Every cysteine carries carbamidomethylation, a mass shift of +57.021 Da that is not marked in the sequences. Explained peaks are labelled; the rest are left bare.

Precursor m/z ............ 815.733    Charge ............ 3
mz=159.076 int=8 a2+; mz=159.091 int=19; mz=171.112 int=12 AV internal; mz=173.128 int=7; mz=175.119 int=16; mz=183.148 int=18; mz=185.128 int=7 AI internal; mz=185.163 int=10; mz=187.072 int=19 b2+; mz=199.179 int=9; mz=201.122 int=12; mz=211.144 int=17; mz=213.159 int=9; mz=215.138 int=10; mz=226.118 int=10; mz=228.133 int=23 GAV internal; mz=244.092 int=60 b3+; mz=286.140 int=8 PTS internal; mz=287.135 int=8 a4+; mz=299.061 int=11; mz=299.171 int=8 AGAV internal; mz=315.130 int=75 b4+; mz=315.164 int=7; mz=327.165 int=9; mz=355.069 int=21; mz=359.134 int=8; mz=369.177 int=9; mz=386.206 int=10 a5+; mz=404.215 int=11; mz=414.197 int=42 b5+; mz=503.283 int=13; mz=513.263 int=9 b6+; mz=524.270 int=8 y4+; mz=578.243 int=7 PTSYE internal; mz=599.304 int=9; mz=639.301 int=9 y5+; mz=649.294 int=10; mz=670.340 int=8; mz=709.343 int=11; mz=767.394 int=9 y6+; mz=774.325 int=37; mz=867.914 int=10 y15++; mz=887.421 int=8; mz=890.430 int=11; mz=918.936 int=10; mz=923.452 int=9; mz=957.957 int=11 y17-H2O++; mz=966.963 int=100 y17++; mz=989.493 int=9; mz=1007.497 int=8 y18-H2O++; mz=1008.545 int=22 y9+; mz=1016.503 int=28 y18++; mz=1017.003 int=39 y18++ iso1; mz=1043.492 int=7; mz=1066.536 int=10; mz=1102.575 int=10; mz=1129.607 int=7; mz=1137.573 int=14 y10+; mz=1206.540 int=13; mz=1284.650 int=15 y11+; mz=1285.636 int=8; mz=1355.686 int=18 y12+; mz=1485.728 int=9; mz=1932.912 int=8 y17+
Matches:
1. DAGAVVPTSYEAFEGAIKDTFEK 99%
PTMs: none; Chemical formula: C110H165N25O38; Backbone bonds with an ion: 13 of 22; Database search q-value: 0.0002; Precursor neutral mass: 2444.177 Da

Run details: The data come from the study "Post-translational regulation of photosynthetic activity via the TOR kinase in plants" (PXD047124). Source organism: Nicotiana benthamiana. Agroinfiltrated leaves; biotin-labelled proteins enriched on streptavidin beads, or GFP-fusions immunoprecipitated with anti-GFP nanobody beads; on-bead or S-trap trypsin digestion; C18 nanoLC, Q Exactive Plus positive mode, top-10 DDA. Recorded for this sample: material: leaf; treatment: biotin labelling; time: 30 min; extract: streptavidin enrichment of biotinylated proteins. Protease: trypsin. Fragmentation was carried out by HCD.